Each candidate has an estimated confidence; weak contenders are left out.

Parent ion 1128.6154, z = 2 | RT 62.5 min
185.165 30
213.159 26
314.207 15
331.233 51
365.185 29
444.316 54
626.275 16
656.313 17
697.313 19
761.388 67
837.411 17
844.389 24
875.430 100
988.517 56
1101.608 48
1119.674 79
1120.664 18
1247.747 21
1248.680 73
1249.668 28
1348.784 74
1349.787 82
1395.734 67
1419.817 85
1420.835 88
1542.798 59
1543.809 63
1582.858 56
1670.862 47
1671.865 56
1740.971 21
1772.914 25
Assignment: LVTSDGTYATQSIFNTILAIK
Match probability: 99%
Modifications: none; Error: +5.0 ppm; Share of listed intensity explained: 42%; Cleavages seen: 10 of 20; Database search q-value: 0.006; Precursor neutral mass: 2255.216 Da; Stretches of unproven order: L1-V2, S4-D5, G6-T7, S12-I17, A19-K21
Peak assignments:
1419.817 y13
1349.787 y12 13C
1119.674 y10
1348.784 y12
1582.858 y14
444.316 y4
331.233 y3
185.165 a2
213.159 b2
1740.971 y16
1247.747 y11
656.313 b7-H2O
837.411 b8
314.207 b3

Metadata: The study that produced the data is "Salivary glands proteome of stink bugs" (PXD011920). The sample: material: salivary glands (mature females); extract: soluble protein, trypsin digest. The proteins underwent trypsin digestion. Recorded on Q Exactive Plus.